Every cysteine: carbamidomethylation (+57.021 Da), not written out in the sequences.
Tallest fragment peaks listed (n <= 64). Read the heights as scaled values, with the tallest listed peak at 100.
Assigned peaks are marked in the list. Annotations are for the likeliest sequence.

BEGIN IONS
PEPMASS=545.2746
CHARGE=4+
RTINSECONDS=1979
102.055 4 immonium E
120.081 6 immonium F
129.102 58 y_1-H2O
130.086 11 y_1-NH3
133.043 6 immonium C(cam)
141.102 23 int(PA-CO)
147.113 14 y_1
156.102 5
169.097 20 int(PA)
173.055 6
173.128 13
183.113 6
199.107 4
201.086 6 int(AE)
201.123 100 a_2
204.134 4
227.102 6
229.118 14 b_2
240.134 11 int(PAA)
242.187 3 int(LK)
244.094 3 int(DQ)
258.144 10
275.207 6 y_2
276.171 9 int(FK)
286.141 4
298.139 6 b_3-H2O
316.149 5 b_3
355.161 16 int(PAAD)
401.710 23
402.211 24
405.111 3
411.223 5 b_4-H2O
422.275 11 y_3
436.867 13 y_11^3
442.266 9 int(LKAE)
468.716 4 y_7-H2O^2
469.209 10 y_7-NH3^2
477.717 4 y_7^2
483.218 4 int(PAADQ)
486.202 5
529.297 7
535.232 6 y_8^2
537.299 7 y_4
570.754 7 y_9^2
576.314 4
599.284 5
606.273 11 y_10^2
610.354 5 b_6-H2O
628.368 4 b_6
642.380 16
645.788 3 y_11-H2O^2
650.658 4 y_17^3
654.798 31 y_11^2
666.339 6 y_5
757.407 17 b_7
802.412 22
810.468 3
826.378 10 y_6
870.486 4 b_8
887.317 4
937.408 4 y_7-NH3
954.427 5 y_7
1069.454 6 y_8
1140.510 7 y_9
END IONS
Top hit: DLSLKAELPAADQCEDFKK
Conf.: confident
Modifications: only the fixed ones
Elemental formula: C94H152N24O33S
Theoretical neutral mass: 2177.0674 Da
Explained intensity: 75%
Bonds covered: 15 of 18
Neutral mass: 2177.069 Da

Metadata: The sample was prepared from Salmo salar. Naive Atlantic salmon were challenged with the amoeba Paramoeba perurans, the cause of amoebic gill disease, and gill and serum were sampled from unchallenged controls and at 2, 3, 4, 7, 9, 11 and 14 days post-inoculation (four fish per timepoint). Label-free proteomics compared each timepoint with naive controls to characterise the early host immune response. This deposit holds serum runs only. Serum diluted in Tris/SDS buffer, reduced with DTT, FASP clean-up, iodoacetamide alkylation, trypsin digestion, C18 StageTip desalting; 60 min C18 nanoLC gradient, Q Exactive data-dependent top-12 HCD, label-free. The sample: material: blood serum. Protease: trypsin. Precursors were fragmented using HCD; instrument: Q Exactive.